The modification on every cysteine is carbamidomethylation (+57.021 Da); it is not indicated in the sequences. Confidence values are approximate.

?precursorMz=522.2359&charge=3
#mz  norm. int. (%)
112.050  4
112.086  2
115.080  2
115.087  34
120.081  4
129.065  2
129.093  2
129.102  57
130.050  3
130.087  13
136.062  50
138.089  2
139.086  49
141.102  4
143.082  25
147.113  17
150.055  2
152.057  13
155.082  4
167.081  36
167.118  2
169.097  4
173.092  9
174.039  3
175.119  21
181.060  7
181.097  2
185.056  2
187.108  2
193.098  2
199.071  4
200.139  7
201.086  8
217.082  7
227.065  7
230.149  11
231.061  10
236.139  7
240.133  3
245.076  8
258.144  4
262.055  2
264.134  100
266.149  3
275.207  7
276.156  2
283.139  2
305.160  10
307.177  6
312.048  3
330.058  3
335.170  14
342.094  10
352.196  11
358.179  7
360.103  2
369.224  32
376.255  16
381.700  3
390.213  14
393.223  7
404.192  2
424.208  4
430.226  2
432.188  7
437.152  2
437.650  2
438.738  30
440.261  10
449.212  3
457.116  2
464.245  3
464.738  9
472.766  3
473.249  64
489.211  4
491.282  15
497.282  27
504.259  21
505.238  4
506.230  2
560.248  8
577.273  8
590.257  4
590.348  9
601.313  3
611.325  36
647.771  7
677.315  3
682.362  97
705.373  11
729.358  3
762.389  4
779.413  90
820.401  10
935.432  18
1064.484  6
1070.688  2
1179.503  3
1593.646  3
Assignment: AAEDDKDDDVDTKK (0.90)
Modifications: none
Molecular formula: C62H101N17O30
Error: -2.7 ppm
Share of listed intensity explained: 19%
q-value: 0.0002
Measured neutral mass: 1563.686 Da
Stretches of unproven order: E3-K6
Peak labels:
147.113 y(1)
275.207 y(2)
376.255 y(3)
491.282 y(4)
590.348 y(5)
705.373 y(6)
820.401 y(7)
935.432 y(8)
143.082 b(2)
129.102 y(1)-H2O
130.087 y(1)-NH3
115.087 a(2)

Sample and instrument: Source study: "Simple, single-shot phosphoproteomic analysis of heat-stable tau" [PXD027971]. The study covers Macaca mulatta and Rattus norvegicus. The study develops an antibody-free, single-shot LC-MS/MS method to profile phosphorylation across the whole heat-stable tau protein, first in young versus aged rat frontal cortex and then in rhesus macaque prefrontal cortex. Macaques of different ages, young (<18 years) and aged (>18 years), including an aged animal with known low tau phosphorylation, were analysed. Each sample was run as total lysate and after TiO2 phosphopeptide enrichment, using either DTT or TCEP reduction. Conditions of this sample: material: dorsolateral prefrontal cortex; time: 28.6 years of age; age group: aged; extract: heat-stable fraction, TiO2 phosphopeptide enrichment. enzyme=trypsin. The data come from Q Exactive.